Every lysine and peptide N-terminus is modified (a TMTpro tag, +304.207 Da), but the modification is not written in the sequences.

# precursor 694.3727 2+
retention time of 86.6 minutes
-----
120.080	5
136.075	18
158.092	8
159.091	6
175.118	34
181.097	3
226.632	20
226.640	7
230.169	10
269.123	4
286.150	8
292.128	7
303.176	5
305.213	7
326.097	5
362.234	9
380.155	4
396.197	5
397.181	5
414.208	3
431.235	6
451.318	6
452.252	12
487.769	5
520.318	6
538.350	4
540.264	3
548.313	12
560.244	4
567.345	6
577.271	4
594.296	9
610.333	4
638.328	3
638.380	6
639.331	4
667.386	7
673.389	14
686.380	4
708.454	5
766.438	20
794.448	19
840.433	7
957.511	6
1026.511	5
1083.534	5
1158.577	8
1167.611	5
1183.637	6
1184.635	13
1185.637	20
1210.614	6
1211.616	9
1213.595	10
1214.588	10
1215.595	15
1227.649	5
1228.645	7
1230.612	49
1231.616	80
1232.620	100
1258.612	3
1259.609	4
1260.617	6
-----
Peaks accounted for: {"y1": 175.12, "y2": 303.18, "y3": 431.24, "y4": 594.30, "y6": 840.43, "y7": 1026.51, "b1": 362.23, "b2": 548.31, "b4": 794.45, "b5": 957.51, "y1-NH3": 158.09, "y2-NH3": 286.15, "y3-NH3": 414.21, "y4-NH3": 577.27, "a2": 520.32, "a3": 667.39, "F immonium": 120.08, "Y immonium": 136.08, "W immonium": 159.09, "cleaved tag": 305.21}
Suggested sequence: GWFVYQQR
P(correct): 99%
Calculated monoisotopic mass: 1386.7369 Da
Mass error: -4.4 ppm
Matched intensity: 26%
Bonds covered: 6 of 7
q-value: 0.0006
Protein's organism: Mus musculus
Observed mass: 1386.731 Da
Residues the ladder does not order: F3-V4

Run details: Species sampled: Mus musculus. The sample: material: tibialis anterior muscle; fraction: 30. The digestion used trypsin. MS2 spectra: HCD, acquired on Orbitrap Exploris 480.